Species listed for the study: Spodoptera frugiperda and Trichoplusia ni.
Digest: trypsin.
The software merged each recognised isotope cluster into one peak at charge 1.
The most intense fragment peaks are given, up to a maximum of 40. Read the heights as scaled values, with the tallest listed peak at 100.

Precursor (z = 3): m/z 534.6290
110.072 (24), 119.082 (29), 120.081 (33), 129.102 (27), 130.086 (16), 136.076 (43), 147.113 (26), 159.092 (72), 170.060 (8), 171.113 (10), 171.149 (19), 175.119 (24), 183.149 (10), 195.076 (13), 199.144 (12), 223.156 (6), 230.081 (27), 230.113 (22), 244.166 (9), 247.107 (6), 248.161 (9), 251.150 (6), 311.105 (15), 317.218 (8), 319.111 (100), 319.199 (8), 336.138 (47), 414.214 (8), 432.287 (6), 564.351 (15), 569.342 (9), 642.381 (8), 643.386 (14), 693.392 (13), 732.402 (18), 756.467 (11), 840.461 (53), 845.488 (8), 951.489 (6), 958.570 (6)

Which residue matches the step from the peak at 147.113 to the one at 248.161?
The residue matching the gap of 101.048 is threonine (T), residue mass 101.048.

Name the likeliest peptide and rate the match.
1. LPTGAGM[Oxidation]LIYHLATK - confident

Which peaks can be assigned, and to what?
147.11 y1+, 248.16 y2+, 319.20 y3+, 432.29 y4+, 569.34 y5+, 732.40 y6+, 845.49 y7+, 958.57 y8+, 129.10 y1-H2O+, 130.09 y1-NH3+, 693.39 b8-CH4SO+, 183.15 a2+, 230.11 int TGA, 414.21 int IYH, 110.07 H immonium, 136.08 Y immonium

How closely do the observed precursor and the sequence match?
The theoretical m/z is 534.6288, which gives an error of +0.3 ppm.